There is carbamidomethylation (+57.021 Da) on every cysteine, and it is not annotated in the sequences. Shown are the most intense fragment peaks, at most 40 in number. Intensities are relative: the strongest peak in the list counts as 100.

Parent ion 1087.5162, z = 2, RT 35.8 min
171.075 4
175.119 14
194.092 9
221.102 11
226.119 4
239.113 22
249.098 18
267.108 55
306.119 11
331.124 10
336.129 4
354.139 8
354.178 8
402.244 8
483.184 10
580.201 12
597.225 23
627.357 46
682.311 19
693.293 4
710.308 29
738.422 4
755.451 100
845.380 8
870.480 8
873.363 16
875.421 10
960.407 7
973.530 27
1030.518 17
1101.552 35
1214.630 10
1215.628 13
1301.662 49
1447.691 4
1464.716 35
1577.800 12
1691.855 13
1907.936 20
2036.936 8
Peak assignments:
mz,ion
175.119,y1
402.244,y3
627.357,y5
755.451,y6
870.480,y7
1030.518,y8
1101.552,y9
1214.630,y10
1301.662,y11
1464.716,y12
1577.800,y13
1691.855,y14
1907.936,y16
2036.936,y17
267.108,b2
354.139,b3
483.184,b4
597.225,b5
710.308,b6
873.363,b7
960.407,b8
738.422,y6-NH3
1447.691,y12-NH3
249.098,b2-H2O
336.129,b3-H2O
580.201,b5-NH3
693.293,b6-NH3
239.113,a2
682.311,a6
845.380,a7
226.119,int PQ
331.124,int SEN
354.178,int PQQ
1215.628,y10 isotope
Match: HESENLYSIACDKPQQVR 99%
Formula: C91H144N28O32S; Precursor error: -2.0 ppm; Bonds covered: 15 of 17; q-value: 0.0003; Taxon: Homo sapiens; Precursor neutral mass: 2173.018 Da; Order not fixed by the main ion series: P14-Q15, Q16-V17

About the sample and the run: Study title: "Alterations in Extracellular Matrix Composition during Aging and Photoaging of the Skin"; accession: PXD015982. Sample from Homo sapiens. Sample conditions: material: skin, inner arm (sun-protected). Proteins were digested with trypsin. Measured on LTQ Orbitrap Velos.